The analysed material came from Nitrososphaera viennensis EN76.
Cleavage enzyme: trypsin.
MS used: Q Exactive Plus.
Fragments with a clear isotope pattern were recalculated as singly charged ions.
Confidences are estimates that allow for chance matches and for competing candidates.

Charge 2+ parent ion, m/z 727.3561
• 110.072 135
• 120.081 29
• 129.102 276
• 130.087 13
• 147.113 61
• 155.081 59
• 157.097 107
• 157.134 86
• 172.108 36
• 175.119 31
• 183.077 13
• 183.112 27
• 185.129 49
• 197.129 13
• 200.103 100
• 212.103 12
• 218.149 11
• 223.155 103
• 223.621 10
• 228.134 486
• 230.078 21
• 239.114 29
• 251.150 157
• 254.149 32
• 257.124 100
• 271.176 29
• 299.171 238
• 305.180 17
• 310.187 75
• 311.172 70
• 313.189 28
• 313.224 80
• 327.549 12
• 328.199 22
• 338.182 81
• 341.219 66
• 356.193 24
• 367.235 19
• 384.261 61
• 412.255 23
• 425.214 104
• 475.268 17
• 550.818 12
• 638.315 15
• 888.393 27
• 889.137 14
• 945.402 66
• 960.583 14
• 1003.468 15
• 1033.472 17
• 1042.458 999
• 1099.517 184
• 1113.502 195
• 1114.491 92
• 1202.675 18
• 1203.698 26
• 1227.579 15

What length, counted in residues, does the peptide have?
Length: 15 residues.

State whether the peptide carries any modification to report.
No modification to report.

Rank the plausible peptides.
GVAIAPGSGFGDSYR (firm, 99%)

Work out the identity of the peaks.
1042.458 y10
228.134 b3
129.102 a2
1113.502 y11
157.097 b2
425.214 y3
157.134 internal AI-CO
338.182 y2
313.224 a4
341.219 b4
945.402 y9
384.261 a5
155.081 internal PG
185.129 internal AI
175.119 y1
120.081 F immonium
412.255 b5

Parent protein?
Aminotransferase (aspC, A0A060HHE7), residues 421 to 435.

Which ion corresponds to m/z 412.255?
It is b5 at m/z 412.255: the first 5 residues (GVAIA), charge 1+.

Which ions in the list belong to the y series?
y1, y2, y3, y9, y10 and y11.

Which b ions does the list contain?
b2, b3, b4 and b5.